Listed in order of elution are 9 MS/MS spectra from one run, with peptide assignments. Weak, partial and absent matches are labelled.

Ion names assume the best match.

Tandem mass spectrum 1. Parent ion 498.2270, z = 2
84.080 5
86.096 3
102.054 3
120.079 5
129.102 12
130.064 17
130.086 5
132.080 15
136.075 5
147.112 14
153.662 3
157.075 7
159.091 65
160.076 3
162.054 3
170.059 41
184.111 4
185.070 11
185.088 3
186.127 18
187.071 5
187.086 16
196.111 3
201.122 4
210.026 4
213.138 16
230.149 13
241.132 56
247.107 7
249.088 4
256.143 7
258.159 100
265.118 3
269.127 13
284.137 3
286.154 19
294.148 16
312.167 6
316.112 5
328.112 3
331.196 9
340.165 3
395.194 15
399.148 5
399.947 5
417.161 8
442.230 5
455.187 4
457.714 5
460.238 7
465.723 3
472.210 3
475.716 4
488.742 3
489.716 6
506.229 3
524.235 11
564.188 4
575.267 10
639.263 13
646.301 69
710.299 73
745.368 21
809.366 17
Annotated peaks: 84.080 = K-NH3 immonium | 102.054 = E immonium | 129.102 = y1-H2O | 130.086 = y1-NH3 | 147.112 = y1 | 159.091 = W immonium | 187.071 = AD internal | 230.149 = y2-CH4SO | 249.088 = TM[Oxidation] internal | 258.159 = a2 | 286.154 = b2 | 294.148 = y2 | 316.112 = ADE internal | 331.196 = y3-CH4SO | 395.194 = y3 | 417.161 = ADET internal | 460.238 = y4-CH4SO | 489.716 = p-NH3++ | 506.229 = y4-H2O | 524.235 = y4 | 575.267 = y5-CH4SO | 639.263 = y5 | 646.301 = y6-CH4SO | 710.299 = y6 | 745.368 = y7-CH4SO | 809.366 = y7
Sequence: WVADETM[Oxidation]K
Confidence in the match: 0.99
Calculated monoisotopic mass: 994.4430 Da
Intensity explained: 62%
Observed mass: 994.439 Da
Residues whose order the peaks leave open: none

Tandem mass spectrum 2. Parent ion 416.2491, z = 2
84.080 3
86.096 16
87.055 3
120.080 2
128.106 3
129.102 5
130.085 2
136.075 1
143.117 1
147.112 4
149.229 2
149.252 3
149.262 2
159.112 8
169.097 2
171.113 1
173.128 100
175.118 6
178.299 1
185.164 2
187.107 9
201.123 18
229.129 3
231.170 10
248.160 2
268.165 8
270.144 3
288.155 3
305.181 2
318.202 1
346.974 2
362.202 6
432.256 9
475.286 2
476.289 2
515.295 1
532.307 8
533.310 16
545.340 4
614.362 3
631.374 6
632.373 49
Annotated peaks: 84.080 = K-NH3 immonium | 86.096 = L/I immonium | 129.102 = y1-H2O | 130.085 = y1-NH3 | 143.117 = GL-CO internal | 147.112 = y1 | 171.113 = GL internal | 173.128 = a2 | 201.123 = b2 | 248.160 = y2 | 288.155 = y3-NH3 | 305.181 = y3 | 362.202 = y4 | 475.286 = y5 | 532.307 = y6 | 631.374 = y7
Sequence: SLVGLGGTK
Confidence in the match: 0.98
Calculated monoisotopic mass: 830.4862 Da
Intensity explained: 53%
Protein match: Keratin, type II cytoskeletal 2 epidermal (KRT2, P35908)
Observed mass: 830.484 Da
Residues whose order the peaks leave open: S1-L2

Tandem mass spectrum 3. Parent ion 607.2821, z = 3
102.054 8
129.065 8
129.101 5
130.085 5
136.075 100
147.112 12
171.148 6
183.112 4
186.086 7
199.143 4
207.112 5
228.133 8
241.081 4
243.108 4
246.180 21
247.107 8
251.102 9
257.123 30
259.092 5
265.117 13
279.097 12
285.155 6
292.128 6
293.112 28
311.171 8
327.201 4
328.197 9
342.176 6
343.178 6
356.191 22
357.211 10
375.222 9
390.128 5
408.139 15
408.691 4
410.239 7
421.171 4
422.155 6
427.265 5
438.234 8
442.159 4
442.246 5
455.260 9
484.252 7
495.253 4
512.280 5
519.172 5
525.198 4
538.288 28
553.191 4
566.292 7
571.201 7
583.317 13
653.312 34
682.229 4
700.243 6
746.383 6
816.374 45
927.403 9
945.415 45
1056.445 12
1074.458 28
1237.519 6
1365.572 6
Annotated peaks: 102.054 = E immonium | 129.065 = b2 | 129.101 = y1-H2O | 130.085 = y1-NH3 | 136.075 = Y immonium | 147.112 = y1 | 171.148 = VV-CO internal | 186.086 = GQ internal | 199.143 = VV internal | 228.133 = QV internal | 241.081 = EE-H2O internal | 246.180 = y2 | 251.102 = YD-CO internal | 257.123 = b3 | 259.092 = EE internal | 265.117 = YE-CO internal | 279.097 = YD internal | 285.155 = GQV internal | 292.128 = GAY internal | 293.112 = YE internal | 327.201 = QVV internal | 328.197 = a4 | 356.191 = b4 | 357.211 = y3-H2O | 375.222 = y3 | 390.128 = EYD-H2O internal | 408.139 = EYD internal | 408.691 = y6++ | 421.171 = GAYE internal | 422.155 = YEE internal | 427.265 = a5 | 438.234 = b5-NH3 | 442.159 = YDY internal | 455.260 = b5 | 495.253 = b6-NH3 | 512.280 = b6 | 538.288 = y4 | 566.292 = b7-NH3 | 571.201 = EYDY internal | 583.317 = b7 | 653.312 = y5 | 746.383 = b8 | 816.374 = y6 | 927.403 = y7-H2O | 945.415 = y7 | 1056.445 = y8-H2O | 1074.458 = y8 | 1237.519 = y9 | 1365.572 = y11
Sequence: AGQVVGAYEEYDYEVK
Confidence in the match: 0.99
Calculated monoisotopic mass: 1818.8312 Da
Intensity explained: 89%
Observed mass: 1818.824 Da
Residues whose order the peaks leave open: A1-G2

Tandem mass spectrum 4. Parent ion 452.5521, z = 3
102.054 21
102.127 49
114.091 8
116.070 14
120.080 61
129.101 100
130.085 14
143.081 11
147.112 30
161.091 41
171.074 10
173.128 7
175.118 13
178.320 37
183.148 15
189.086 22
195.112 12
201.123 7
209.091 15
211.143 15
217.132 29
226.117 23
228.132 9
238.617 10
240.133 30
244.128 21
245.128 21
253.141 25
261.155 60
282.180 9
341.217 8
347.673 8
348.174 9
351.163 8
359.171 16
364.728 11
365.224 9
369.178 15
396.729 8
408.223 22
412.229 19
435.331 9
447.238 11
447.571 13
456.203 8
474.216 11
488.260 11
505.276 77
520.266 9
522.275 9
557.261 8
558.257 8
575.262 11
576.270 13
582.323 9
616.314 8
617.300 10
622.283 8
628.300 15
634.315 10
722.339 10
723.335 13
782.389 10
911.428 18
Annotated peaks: 102.054 = E immonium | 120.080 = F immonium | 129.101 = y1-H2O | 130.085 = y1-NH3 | 147.112 = y1 | 161.091 = a2 | 171.074 = b2-H2O | 189.086 = b2 | 244.128 = y2-NH3 | 253.141 = y4++ | 261.155 = y2 | 359.171 = PFN internal | 408.223 = y3 | 474.216 = SEKE internal | 505.276 = y4 | 557.261 = b5-H2O | 575.262 = b5 | 616.314 = y5-H2O | 634.315 = y5 | 722.339 = b6
Sequence: TSEKEFEPFNK
Confidence in the match: 0.99
Calculated monoisotopic mass: 1354.6405 Da
Intensity explained: 49%
Observed mass: 1354.634 Da
Residues whose order the peaks leave open: T1-S2, E3-E5

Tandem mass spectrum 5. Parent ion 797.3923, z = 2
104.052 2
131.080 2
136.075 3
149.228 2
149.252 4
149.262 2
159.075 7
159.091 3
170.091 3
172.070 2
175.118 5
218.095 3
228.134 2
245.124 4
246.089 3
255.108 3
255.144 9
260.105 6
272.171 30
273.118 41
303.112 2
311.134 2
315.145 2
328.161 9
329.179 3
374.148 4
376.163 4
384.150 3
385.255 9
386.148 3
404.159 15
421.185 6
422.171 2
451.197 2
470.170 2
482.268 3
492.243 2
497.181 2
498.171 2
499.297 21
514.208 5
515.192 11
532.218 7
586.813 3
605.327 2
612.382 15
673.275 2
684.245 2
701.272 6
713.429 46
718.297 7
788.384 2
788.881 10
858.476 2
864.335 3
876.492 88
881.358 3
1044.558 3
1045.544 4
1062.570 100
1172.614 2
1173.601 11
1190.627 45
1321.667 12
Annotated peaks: 104.052 = M immonium | 131.080 = a2 | 136.075 = Y immonium | 159.075 = b2 | 159.091 = W immonium | 172.070 = GN internal | 175.118 = y1 | 218.095 = NM-CO internal | 228.134 = IN internal | 245.124 = a3 | 246.089 = NM internal | 255.108 = b3-H2O | 255.144 = y2-NH3 | 260.105 = MQ internal | 272.171 = y2 | 273.118 = b3 | 303.112 = GNM internal | 315.145 = QW internal | 329.179 = TIN internal | 374.148 = NMQ internal | 376.163 = a4 | 385.255 = y3 | 386.148 = b4-H2O | 404.159 = b4 | 451.197 = WYT internal | 482.268 = y4-NH3 | 492.243 = YTIN internal | 499.297 = y4 | 514.208 = b5-H2O | 515.192 = b5-NH3 | 532.218 = b5 | 586.813 = y9-H2O++ | 612.382 = y5 | 701.272 = b6-NH3 | 713.429 = y6 | 718.297 = b6 | 788.384 = p-H2O++ | 788.881 = p-NH3++ | 858.476 = y7-H2O | 864.335 = b7-NH3 | 876.492 = y7 | 881.358 = b7 | 1044.558 = y8-H2O | 1045.544 = y8-NH3 | 1062.570 = y8 | 1172.614 = y9-H2O | 1173.601 = y9-NH3 | 1190.627 = y9 | 1321.667 = y10
Sequence: TGNMQWYTINLPR
Confidence in the match: 0.50
Also possible: TGNMQWYTLNLPR (prob. 0.50)
I/L variants: identical fragment masses.
Observed mass: 1592.770 Da

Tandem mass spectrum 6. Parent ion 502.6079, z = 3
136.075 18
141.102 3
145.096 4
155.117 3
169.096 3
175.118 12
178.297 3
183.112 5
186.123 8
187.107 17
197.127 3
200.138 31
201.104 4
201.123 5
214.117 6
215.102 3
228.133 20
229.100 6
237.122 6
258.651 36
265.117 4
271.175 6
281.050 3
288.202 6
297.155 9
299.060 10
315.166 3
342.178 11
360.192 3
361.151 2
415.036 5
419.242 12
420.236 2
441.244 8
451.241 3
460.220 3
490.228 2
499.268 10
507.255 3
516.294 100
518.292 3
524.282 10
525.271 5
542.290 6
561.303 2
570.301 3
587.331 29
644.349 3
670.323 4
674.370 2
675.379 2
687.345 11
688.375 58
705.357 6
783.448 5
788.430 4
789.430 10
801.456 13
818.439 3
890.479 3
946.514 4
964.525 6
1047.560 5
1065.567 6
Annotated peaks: 136.075 = Y immonium | 141.102 = AP-CO internal | 169.096 = AP internal | 175.118 = y1 | 183.112 = VT-H2O internal | 186.123 = NV-CO internal | 200.138 = a2 | 201.104 = PM-CO internal | 201.123 = VT internal | 214.117 = NV internal | 228.133 = b2 | 229.100 = PM internal | 237.122 = TY-CO internal | 258.651 = y4++ | 265.117 = TY internal | 271.175 = y2-NH3 | 288.202 = y2 | 297.155 = NVT-H2O internal | 315.166 = NVT internal | 342.178 = b3 | 419.242 = y3 | 441.244 = b4 | 499.268 = y4-NH3 | 516.294 = y4 | 524.282 = b5-H2O | 525.271 = b5-NH3 | 542.290 = b5 | 570.301 = y5-NH3 | 587.331 = y5 | 687.345 = b6-H2O | 688.375 = y6 | 705.357 = b6 | 783.448 = y7-H2O | 801.456 = y7 | 818.439 = b7 | 946.514 = y8-H2O | 964.525 = y8 | 1047.560 = y9-H2O | 1065.567 = y9
Sequence: NLNVTYLTAPMIR
Confidence in the match: 0.99
Calculated monoisotopic mass: 1504.8072 Da
Intensity explained: 83%
Observed mass: 1504.802 Da
Residues whose order the peaks leave open: N1-L2

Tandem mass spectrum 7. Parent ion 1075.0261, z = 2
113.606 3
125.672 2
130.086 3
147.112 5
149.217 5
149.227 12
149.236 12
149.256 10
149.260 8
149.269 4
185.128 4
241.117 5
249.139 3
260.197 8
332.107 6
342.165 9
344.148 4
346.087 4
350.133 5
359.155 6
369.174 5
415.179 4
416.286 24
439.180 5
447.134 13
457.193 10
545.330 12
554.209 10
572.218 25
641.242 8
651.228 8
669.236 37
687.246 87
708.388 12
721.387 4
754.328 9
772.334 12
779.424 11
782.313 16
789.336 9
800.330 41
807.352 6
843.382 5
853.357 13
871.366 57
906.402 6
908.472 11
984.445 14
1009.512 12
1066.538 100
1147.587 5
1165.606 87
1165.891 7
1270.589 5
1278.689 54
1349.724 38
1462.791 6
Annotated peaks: none
Sequence: not identified
Observed mass: 2148.038 Da

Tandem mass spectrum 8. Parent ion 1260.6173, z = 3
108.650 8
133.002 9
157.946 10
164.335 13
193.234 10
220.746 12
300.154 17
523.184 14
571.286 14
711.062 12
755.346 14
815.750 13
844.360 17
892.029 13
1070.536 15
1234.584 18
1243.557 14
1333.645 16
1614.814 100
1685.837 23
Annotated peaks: none
Sequence: no confident match
Observed mass: 3778.830 Da

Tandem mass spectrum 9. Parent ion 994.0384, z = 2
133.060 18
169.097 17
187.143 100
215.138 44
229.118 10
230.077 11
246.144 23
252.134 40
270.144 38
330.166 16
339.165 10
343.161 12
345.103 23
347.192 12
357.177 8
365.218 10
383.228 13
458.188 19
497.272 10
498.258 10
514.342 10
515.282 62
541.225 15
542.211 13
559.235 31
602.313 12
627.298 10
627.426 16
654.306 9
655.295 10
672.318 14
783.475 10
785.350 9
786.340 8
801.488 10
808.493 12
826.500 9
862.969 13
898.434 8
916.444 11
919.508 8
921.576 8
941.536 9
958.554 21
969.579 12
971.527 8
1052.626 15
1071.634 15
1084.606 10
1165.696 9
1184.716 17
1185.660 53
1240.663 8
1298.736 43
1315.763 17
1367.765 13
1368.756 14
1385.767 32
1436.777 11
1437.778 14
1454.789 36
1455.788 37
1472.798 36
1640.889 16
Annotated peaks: none
Sequence: none found
Observed mass: 1986.062 Da

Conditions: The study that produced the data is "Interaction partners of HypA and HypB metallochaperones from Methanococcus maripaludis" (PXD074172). The biological source of the sample is Methanococcus maripaludis. The study identifies proteins that interact with the nickel metallochaperones HypA and HypB in the methanogen Methanococcus maripaludis. Strep-tagged HypA or HypB was overexpressed in M. maripaludis and affinity purified, and co-purifying proteins were identified by LC-MS/MS. Sample details: material: Strep-Tactin affinity-purified protein complexes. The digestion used trypsin. Source instrument: Orbitrap Fusion Lumos.